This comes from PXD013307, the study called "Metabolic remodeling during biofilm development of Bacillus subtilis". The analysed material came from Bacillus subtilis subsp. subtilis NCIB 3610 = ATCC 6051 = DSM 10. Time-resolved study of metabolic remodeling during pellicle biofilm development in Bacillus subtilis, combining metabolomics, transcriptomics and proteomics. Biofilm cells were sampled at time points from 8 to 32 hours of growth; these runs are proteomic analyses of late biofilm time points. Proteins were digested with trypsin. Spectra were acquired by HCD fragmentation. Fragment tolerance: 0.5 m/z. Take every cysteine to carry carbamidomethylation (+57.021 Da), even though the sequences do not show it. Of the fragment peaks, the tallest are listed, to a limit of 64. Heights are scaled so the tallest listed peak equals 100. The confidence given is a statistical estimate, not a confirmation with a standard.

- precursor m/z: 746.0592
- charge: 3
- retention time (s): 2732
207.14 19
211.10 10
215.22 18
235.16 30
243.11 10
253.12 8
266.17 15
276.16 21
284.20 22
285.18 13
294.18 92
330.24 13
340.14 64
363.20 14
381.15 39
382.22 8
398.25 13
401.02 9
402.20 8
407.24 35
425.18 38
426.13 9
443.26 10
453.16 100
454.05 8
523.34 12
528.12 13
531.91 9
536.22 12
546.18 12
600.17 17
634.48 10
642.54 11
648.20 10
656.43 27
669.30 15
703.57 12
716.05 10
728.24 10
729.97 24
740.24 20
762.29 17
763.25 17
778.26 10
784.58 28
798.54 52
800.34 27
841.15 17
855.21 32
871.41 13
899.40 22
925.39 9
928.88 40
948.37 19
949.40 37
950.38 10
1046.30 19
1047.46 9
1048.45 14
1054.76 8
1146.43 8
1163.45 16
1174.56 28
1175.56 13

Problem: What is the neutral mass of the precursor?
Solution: 2235.156 Da, the result of (m/z minus 1.00728) times 3.

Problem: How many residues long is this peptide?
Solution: 18 residues long.

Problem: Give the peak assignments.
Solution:
284.20	y2
381.15	y3
528.12	y4
778.26	y6
925.39	y7
531.91	y8++
784.58	y12++
800.34	b7
899.40	b8
1174.56	b10
656.43	b11++
729.97	b12++
798.54	b13++
855.21	b14++
928.88	b15++
363.20	y3-H2O
871.41	a8
669.30	b6 or y10++
740.24	p-H2O+++
382.22	y3 M+1
1175.56	b10 M+1

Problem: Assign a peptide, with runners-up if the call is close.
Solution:
* VRENIGMVFQHFHLFPHK [high]